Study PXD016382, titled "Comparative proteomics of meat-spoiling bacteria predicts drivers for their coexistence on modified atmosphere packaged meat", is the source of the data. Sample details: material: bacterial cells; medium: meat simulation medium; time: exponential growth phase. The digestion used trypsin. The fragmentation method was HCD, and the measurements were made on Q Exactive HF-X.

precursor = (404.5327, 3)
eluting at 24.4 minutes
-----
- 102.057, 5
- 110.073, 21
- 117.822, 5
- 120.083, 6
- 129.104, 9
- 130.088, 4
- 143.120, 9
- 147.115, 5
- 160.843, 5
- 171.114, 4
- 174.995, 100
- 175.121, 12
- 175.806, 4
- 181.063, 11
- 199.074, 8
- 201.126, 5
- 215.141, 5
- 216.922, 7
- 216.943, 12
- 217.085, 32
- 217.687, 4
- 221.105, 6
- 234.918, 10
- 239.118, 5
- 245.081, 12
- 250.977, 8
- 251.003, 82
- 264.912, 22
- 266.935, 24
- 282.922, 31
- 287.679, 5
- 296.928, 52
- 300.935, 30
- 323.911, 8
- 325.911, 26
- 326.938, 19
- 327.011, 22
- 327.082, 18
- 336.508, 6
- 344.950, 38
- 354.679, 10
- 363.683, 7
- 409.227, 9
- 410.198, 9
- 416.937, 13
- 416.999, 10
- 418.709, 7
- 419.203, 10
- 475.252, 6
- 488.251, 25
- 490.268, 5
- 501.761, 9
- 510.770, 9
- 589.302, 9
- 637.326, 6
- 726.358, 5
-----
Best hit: DELQHTPSER
Match confidence: very high
Elemental formula: C49H78N16O20
Mass error: +15.2 ppm
Share of listed intensity explained: 19%
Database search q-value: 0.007
Residues whose order the peaks leave open: D1-E2, L3-Q4, P7-E9
Ions assigned:
-----
- 102.057, 5 immonium E
- 110.073, 21 immonium H
- 117.822, 5 n/a
- 120.083, 6 n/a
- 129.104, 9 n/a
- 130.088, 4 n/a
- 143.120, 9 n/a
- 147.115, 5 n/a
- 160.843, 5 n/a
- 171.114, 4 n/a
- 174.995, 100 n/a
- 175.121, 12 y1
- 175.806, 4 n/a
- 181.063, 11 n/a
- 199.074, 8 n/a
- 201.126, 5 n/a
- 215.141, 5 n/a
- 216.922, 7 n/a
- 216.943, 12 n/a
- 217.085, 32 a2
- 217.687, 4 n/a
- 221.105, 6 n/a
- 234.918, 10 n/a
- 239.118, 5 n/a
- 245.081, 12 b2
- 250.977, 8 n/a
- 251.003, 82 n/a
- 264.912, 22 n/a
- 266.935, 24 n/a
- 282.922, 31 n/a
- 287.679, 5 n/a
- 296.928, 52 n/a
- 300.935, 30 n/a
- 323.911, 8 n/a
- 325.911, 26 n/a
- 326.938, 19 n/a
- 327.011, 22 n/a
- 327.082, 18 n/a
- 336.508, 6 n/a
- 344.950, 38 n/a
- 354.679, 10 y6-H2O++
- 363.683, 7 y6++
- 409.227, 9 n/a
- 410.198, 9 n/a
- 416.937, 13 n/a
- 416.999, 10 n/a
- 418.709, 7 y7-H2O++
- 419.203, 10 y7-NH3++
- 475.252, 6 y8-H2O++
- 488.251, 25 y4
- 490.268, 5 n/a
- 501.761, 9 n/a
- 510.770, 9 n/a
- 589.302, 9 y5
- 637.326, 6 n/a
- 726.358, 5 y6
-----